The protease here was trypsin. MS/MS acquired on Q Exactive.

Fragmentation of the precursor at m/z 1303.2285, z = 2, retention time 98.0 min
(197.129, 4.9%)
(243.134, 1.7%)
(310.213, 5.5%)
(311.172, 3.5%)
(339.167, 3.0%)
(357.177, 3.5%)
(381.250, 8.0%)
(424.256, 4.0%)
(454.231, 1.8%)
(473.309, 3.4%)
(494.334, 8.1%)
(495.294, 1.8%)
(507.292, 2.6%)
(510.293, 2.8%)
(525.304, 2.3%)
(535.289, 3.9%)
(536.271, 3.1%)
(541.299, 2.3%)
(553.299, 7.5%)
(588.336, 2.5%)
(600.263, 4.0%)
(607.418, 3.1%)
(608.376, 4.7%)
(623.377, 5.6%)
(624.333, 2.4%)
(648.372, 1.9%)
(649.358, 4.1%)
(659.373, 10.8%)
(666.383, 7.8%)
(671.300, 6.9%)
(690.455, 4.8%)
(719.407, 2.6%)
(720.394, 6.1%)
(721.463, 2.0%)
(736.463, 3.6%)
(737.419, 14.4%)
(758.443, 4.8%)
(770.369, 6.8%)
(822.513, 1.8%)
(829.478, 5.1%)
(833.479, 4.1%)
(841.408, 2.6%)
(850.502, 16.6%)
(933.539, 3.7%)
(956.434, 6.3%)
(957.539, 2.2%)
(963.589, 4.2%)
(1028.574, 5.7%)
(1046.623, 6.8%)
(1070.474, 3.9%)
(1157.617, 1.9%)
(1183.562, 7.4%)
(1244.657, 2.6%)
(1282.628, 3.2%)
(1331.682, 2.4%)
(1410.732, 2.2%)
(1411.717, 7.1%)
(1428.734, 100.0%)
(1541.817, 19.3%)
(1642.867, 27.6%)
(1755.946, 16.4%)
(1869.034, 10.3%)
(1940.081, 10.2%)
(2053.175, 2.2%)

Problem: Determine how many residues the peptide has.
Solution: A total of 25 residues.

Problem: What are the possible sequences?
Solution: ELNPVIALLTLPSSEAQAVADNIVK
Est. probability: 99%

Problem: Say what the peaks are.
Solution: 197.129 int(PV), 243.134 b(2), 310.213 int(PVI), 311.172 int(NPV), 339.167 b(3)-H2O, 357.177 b(3), 381.250 int(PVIA), 424.256 int(LNPV), 454.231 b(4), 473.309 y(4), 494.334 int(PVIAL), 525.304 a(5), 535.289 b(5)-H2O, 536.271 b(5)-NH3, 553.299 b(5), 588.336 y(5), 600.263 int(PSSEAQ), 607.418 int(PVIALL), 648.372 b(6)-H2O, 649.358 b(6)-NH3, 659.373 y(6), 666.383 b(6), 719.407 b(7)-H2O, 720.394 b(7)-NH3, 737.419 b(7), 758.443 y(7), 822.513 a(8), 829.478 y(8), 833.479 b(8)-NH3, 850.502 b(8), 957.539 y(9), 963.589 b(9), 1028.574 y(10), 1046.623 b(10)-H2O, 1157.617 y(11), 1244.657 y(12), 1331.682 y(13), 1410.732 y(14)-H2O, 1411.717 y(14)-NH3, 1428.734 y(14), 1541.817 y(15), 1642.867 y(16), 1755.946 y(17), 1869.034 y(18), 1940.081 y(19)